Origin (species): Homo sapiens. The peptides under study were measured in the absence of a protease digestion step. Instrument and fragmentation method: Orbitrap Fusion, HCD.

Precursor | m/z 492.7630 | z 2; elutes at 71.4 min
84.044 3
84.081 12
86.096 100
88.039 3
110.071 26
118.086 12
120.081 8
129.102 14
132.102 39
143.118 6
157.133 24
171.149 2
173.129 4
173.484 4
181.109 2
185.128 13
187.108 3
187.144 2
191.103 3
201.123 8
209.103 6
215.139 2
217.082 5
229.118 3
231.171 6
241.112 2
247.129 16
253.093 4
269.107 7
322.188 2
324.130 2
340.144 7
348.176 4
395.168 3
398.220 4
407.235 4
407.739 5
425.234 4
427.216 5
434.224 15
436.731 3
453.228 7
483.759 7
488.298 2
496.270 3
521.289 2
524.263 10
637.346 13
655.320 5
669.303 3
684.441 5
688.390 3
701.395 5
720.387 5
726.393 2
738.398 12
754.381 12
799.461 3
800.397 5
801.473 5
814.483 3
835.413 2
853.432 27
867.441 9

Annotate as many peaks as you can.
86.096 imm L/I
88.039 imm D
110.071 imm H
132.102 y1
157.133 a2
181.109 HA-CO internal
185.128 b2
187.144 LT-CO internal
209.103 HA internal
215.139 LT internal
217.082 TD internal
229.118 y2-H2O
241.112 MH-CO internal
247.129 y2
269.107 MH internal
322.188 HAL internal
340.144 MHA internal
348.176 y3
425.234 a4
427.216 b8++
453.228 b4
483.759 prec-H2O++
496.270 a5
524.263 b5
637.346 b6
720.387 b7-H2O
738.398 b7
800.397 y7
835.413 b8-H2O

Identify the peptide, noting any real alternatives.
ALMHALTDL [99%]